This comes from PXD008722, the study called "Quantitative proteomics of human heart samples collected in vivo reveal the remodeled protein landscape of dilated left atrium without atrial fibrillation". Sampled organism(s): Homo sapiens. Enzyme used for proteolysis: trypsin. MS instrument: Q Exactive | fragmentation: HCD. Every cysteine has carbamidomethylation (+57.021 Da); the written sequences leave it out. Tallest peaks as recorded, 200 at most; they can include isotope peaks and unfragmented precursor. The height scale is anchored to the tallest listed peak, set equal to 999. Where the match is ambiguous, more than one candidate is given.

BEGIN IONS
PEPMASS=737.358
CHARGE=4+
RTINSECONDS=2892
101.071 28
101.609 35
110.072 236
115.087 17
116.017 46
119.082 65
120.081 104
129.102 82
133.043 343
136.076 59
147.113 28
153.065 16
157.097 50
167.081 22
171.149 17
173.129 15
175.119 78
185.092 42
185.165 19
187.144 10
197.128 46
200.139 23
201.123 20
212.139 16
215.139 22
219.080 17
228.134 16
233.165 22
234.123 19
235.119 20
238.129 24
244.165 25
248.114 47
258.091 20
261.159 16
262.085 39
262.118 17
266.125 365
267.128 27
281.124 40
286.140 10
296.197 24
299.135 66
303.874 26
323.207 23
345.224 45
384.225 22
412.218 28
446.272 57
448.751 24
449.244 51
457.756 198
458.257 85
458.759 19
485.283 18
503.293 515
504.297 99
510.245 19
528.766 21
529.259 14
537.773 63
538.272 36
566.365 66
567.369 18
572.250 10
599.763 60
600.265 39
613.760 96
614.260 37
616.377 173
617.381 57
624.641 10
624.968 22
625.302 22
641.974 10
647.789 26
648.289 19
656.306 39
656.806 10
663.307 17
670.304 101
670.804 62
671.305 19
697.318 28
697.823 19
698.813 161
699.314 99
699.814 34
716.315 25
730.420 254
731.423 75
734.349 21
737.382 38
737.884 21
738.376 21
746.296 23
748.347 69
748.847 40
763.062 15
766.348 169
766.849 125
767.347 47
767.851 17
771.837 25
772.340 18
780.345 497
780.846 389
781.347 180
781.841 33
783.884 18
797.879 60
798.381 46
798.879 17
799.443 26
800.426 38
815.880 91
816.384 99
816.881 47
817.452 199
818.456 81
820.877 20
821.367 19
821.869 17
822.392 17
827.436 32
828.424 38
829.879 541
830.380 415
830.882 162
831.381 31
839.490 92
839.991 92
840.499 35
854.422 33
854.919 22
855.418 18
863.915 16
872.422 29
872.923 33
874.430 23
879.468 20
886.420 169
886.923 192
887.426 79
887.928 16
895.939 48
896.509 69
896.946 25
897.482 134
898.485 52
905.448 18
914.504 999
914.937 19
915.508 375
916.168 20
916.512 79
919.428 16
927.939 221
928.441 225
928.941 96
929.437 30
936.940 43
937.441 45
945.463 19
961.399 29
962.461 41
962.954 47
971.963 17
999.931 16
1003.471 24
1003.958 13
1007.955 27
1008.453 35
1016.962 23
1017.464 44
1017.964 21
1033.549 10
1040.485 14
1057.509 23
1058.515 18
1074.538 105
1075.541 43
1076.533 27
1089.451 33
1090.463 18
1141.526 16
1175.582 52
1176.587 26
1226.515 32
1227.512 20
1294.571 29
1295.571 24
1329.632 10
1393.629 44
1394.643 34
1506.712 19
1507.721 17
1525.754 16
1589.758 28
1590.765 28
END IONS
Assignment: AGHPFM(ox)W(kyn)NQHLGYVLTCPSNLGTGLR
How sure: 85%
Next best: anything else, probability 15%
Mods: oxidation on M6 and oxidation to kynurenine on W7
Chemical formula: C130H196N38O37S2
Calculated monoisotopic mass: 2945.4065 Da
Matched intensity: 76%
Bonds covered: 19 of 25
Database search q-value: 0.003
Protein's organism: Homo sapiens
Observed mass: 2945.403 Da
Residues whose order the peaks leave open: A1-H3, P4-F5, M6-N8, G24-L25
Peak labels: 175.119: y1, 345.224: y3, 446.272: y4, 503.293: y5, 616.377: y6, 730.420: y7, 817.452: y8, 914.504: y9, 457.756: y9^2+, 1074.538: y10, 537.773: y10^2+, 1175.582: y11, 266.125: b3, 510.245: b5, 961.399: b8, 1089.451: b9, 1226.515: b10, 613.760: b10^2+, 670.304: b11^2+, 698.813: b12^2+, 780.345: b13^2+, 829.879: b14^2+, 886.420: b15^2+, 936.940: b16^2+, 624.968: b16^3+, 1016.962: b17^2+, 485.283: y5-H2O, 799.443: y8-H2O, 800.426: y8-NH3, 897.482: y9-NH3, 448.751: y9-H2O^2+, 449.244: y9-NH3^2+, 1057.509: y10-NH3, 528.766: y10-H2O^2+, 529.259: y10-NH3^2+, 248.114: b3-H2O, 771.837: b13-NH3^2+, 820.877: b14-H2O^2+, 821.367: b14-NH3^2+, 927.939: b16-H2O^2+, 1007.955: b17-H2O^2+, 101.071: a2, 238.129: a3, 157.097: internal PS-CO, 167.081: internal PS-H2O, 185.092: internal PS, 187.144: internal LT-CO, 197.128: internal LT-H2O, 200.139: internal NL-CO, 215.139: internal LT, 228.134: internal NL, 235.119: internal HP, 258.091: internal CP, 262.085: internal TC, 281.124: internal PSN-H2O, 299.135: internal PSN, 412.218: internal PSNL, 110.072: Imm-H, 120.081: Imm-F, 133.043: Imm-C(cam), 136.076: Imm-Y, 267.128: b3 13C, 458.257: y9^2+ 13C, 458.759: y9^2+ 13C2, 504.297: y5 13C, 538.272: y10^2+ 13C, 614.260: b10^2+ 13C, 617.381: y6 13C, 625.302: b16^3+ 13C, 670.804: b11^2+ 13C, 671.305: b11^2+ 13C2, 699.314: b12^2+ 13C, 699.814: b12^2+ 13C2, 731.423: y7 13C, 772.340: b13-NH3^2+ 13C, 780.846: b13^2+ 13C, 781.347: b13^2+ 13C2, 818.456: y8 13C, 821.869: b14-NH3^2+ 13C, 830.380: b14^2+ 13C, 830.882: b14^2+ 13C2, 831.381: b14^2+ 13C3, 886.923: b15^2+ 13C, 887.426: b15^2+ 13C2, 887.928: b15^2+ 13C3, 898.485: y9-NH3 13C, 915.508: y9 13C, 916.512: y9 13C2, 928.441: b16-H2O^2+ 13C, 928.941: b16-H2O^2+ 13C2, 929.437: b16-H2O^2+ 13C3, 937.441: b16^2+ 13C, 1008.453: b17-H2O^2+ 13C, 1017.464: b17^2+ 13C, 1017.964: b17^2+ 13C2, 1058.515: y10-NH3 13C, 1075.541: y10 13C, 1090.463: b9 13C, 1176.587: y11 13C, 1227.512: b10 13C